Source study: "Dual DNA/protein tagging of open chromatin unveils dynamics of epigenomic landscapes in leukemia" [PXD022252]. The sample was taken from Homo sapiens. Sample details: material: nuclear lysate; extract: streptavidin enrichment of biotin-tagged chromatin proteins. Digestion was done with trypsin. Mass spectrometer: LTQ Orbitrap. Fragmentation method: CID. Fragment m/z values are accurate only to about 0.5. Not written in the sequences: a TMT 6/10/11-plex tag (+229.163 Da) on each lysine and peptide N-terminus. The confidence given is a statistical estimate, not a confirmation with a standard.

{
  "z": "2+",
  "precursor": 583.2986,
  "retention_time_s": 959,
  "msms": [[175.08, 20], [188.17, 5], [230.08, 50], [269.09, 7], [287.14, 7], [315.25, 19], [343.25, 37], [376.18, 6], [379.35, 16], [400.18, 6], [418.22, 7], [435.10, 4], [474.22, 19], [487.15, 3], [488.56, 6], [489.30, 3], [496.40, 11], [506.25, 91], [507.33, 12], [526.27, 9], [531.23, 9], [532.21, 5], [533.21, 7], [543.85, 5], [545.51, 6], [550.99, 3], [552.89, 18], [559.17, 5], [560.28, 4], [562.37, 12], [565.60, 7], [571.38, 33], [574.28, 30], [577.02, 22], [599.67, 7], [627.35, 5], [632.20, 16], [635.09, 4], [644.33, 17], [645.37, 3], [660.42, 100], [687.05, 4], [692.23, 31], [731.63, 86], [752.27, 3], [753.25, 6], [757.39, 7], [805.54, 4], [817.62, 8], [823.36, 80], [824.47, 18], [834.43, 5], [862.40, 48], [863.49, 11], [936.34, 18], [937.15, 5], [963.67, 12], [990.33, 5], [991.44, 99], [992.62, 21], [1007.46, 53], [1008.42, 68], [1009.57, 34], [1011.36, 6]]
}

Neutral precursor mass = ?
The neutral mass is 1164.583 Da, from (m/z − 1.00728) × 2.

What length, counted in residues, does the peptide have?
Residues: 8.

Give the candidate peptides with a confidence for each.
IMGEAMER
Confidence: confident

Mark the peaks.
| m/z | ion |
|---|---|
| 175.08 | y1 |
| 287.14 | y2-NH3 |
| 315.25 | a1 |
| 343.25 | b1 |
| 418.22 | y3-NH3 |
| 435.10 | y3 |
| 474.22 | b2 |
| 506.25 | y4 |
| 507.33 | y4 M+1 |
| 531.23 | b3 |
| 574.28 | precursor-H2O 2+ |
| 660.42 | b4 |
| 692.23 | y6 |
| 823.36 | y7 |
| 824.47 | y7 M+1 |
| 834.43 | a6 |
| 862.40 | b6 |
| 863.49 | b6 M+1 |
| 991.44 | b7 |
| 992.62 | b7 M+1 |

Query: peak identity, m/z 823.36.
The ion y7 gives the peak at m/z 823.36; it corresponds to the last 7 residues (MGEAMER), charge 1+.

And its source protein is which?
Threonine--tRNA ligase 1, cytoplasmic (TARS1, P26639), residues 160 to 167.

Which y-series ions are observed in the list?
y1, y3, y4, y6 and y7.

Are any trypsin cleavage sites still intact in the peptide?
No, none.